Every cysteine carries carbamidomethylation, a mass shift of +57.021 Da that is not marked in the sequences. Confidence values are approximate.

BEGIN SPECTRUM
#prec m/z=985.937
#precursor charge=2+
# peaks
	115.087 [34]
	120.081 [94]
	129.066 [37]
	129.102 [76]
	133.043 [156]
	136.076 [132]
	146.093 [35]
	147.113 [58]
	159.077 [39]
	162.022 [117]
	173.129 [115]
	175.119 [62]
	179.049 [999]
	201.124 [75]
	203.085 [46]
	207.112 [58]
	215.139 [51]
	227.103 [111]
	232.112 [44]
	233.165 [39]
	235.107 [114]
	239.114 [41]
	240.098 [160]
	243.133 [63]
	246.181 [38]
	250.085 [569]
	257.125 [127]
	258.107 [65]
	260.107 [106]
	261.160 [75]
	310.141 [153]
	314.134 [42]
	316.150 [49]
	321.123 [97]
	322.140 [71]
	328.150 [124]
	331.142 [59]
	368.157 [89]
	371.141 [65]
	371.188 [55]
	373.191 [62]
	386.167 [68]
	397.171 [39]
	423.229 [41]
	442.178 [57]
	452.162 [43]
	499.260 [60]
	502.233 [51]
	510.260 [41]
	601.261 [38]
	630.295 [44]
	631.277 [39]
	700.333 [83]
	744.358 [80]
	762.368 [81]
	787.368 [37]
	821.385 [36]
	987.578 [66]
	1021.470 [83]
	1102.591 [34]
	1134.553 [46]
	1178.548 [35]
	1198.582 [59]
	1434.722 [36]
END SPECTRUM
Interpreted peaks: 179.049 = y1 +C, 250.085 = y2 +A, 321.123 = y3 +A, 452.162 = y4 +M, 235.107 = b2 +YA, 322.140 = b3 +S, 762.368 = b7, 1021.470 = b9 +CV, 1134.553 = b10 +L, 631.277 = b6-H2O, 744.358 = b7-H2O, 207.112 = a2, 159.077 = AS internal, 203.085 = MA internal, 215.139 = TL internal, 227.103 = PE internal, 232.112 = CV-CO internal, 240.098 = EQ-H2O internal, 243.133 = LE internal, 257.125 = QQ internal, 258.107 = EQ internal, 260.107 = CV internal, 310.141 = PET-H2O internal, 314.134 = SPE internal, 328.150 = PET internal, 331.142 = QMA internal, 368.157 = EQQ-H2O internal, 373.191 = LCV internal, 386.167 = EQQ internal, 502.233 = CVLE internal, 700.333 = PETLCV internal, 133.043 = imm(C(cam)), 136.076 = imm(Y)
Peptide: YASPETLCVLEQQMAAC [secure]
Modifications: only the fixed ones; Elemental formula: C82H131N21O29S3; Calculated monoisotopic mass: 1969.8584 Da; Intensity explained: 71%; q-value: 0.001; Specificity: one end was not made by the enzyme; Order not fixed by the main ion series: Y1-A2, P4-L7, C8-V9, E11-Q13

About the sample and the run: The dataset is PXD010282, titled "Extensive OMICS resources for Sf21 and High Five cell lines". The study's record names Spodoptera frugiperda and Trichoplusia ni. Recorded for this sample: strain: Sf21; material: cells; extract: tryptic peptides, high pH reversed-phase prefractionated; method: MaxQuant Andromeda peak list, HCD FTMS. Proteins were digested with trypsin. Charge deconvolution was applied to those fragments whose charge was readable.